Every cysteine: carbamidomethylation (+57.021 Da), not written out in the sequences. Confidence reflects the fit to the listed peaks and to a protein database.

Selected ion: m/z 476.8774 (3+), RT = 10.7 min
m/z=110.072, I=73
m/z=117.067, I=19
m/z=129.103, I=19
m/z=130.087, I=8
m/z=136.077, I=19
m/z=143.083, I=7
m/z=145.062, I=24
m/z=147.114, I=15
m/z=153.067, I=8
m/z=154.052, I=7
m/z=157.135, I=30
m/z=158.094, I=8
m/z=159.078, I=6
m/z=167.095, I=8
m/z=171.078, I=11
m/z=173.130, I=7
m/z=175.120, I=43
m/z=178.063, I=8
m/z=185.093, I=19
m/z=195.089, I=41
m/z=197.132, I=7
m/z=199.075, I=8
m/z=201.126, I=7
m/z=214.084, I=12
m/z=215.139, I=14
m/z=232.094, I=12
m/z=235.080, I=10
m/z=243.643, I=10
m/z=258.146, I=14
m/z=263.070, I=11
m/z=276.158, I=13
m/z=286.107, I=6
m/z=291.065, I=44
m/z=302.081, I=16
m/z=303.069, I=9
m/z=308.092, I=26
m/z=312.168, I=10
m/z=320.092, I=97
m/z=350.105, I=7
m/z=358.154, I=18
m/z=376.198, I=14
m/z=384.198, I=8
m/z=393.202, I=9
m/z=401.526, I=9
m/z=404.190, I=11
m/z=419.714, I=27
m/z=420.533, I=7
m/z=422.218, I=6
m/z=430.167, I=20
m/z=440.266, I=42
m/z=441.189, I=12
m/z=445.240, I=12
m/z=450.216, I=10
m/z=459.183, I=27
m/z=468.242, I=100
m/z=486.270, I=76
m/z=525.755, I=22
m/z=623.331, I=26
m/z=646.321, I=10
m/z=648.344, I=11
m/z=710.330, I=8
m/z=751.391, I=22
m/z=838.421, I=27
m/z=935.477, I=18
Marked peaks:
y9++	468.242
y4+	486.270
imm. H	110.072
y1+	175.120
y8++	419.714
y8+	838.421
y5+	623.331
b2+	145.062
y7+	751.391
y10++	525.755
a2+	117.067
int. PS	185.093
y9+	935.477
y7++	376.198
b3-H2O+	214.084
b3+	232.094
int. M[Oxidation]D	263.070
int. PSGAH	450.216
y5++	312.168
y1-NH3+	158.094
int. SM[Oxidation]D	350.105
Best candidate: SGSM[Oxidation]DPSGAHPS[Formyl]VR - 85%; another sequence or form - 15%
Modifications: oxidation on M4 and formylation on S12 | Chemical formula: C56H89N19O23S | Theoretical neutral mass: 1427.6099 Da | Precursor mass error: +0.3 ppm | Matched intensity: 46% | Source protein: KH domain-containing, RNA-binding, signal transduction-associated protein 1 (KHDRBS1, Q07666) | Protein positions: 18-31 | Neutral mass: 1427.610 Da

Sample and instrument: This sample is of Homo sapiens origin. Sample conditions: strain: LNCaP; material: cells; health: prostate cancer; genotype: overexpression of 3xFlag-VSTM2L; treatment: anti-Flag pull-down of VSTM2L; extract: anti-Flag immunoprecipitate, gel bands. Digestion was done with trypsin. The peptide ions were fragmented by HCD; the mass spectrometer was Q Exactive HF.